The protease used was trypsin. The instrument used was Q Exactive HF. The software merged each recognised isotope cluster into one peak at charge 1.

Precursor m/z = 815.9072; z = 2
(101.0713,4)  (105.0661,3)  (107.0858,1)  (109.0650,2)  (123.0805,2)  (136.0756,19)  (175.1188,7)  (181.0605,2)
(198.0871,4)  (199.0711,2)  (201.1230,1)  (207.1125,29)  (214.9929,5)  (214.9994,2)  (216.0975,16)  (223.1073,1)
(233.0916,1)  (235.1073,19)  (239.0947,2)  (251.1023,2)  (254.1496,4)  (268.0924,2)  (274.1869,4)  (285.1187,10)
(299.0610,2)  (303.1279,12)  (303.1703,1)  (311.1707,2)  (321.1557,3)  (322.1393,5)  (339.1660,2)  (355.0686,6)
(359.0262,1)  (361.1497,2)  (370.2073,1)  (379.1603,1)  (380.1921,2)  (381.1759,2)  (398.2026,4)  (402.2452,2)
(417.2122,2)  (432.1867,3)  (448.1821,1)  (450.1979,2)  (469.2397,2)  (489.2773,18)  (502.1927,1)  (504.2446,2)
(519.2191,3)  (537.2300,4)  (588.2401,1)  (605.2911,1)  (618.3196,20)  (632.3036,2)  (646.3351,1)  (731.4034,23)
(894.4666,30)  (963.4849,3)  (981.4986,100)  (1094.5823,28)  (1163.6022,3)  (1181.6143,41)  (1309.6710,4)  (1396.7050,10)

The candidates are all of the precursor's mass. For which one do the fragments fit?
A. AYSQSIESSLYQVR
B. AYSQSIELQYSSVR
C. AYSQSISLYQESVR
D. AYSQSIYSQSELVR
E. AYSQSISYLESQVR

Candidate E. Totals of matched b and y ions: 12 for A, 11 for B, 13 for C, 12 for D and 16 for E.

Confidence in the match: 0.99
Peak labels:
- imm(Q), 101.07
- imm(Y), 136.08
- y1, 175.12
- SQ-H2O internal, 198.09
- SI internal, 201.12
- a2, 207.11
- SQ internal, 216.10
- YS-CO internal, 223.11
- YS-H2O internal, 233.09
- b2, 235.11
- YS internal, 251.10
- y2, 274.19
- SQS-H2O internal, 285.12
- SQS internal, 303.13
- b3, 322.14
- YSQ-H2O internal, 361.15
- YSQ internal, 379.16
- y3, 402.25
- b4-H2O, 432.19
- b4, 450.20
- y4, 489.28
- b5-H2O, 519.22
- b5, 537.23
- y5, 618.32
- b6-H2O, 632.30
- y11-H2O(2+), 646.34
- y6, 731.40
- y7, 894.47
- y8-H2O, 963.48
- y8, 981.50
- y9, 1094.58
- y10-H2O, 1163.60
- y10, 1181.61
- y11, 1309.67
- y12, 1396.71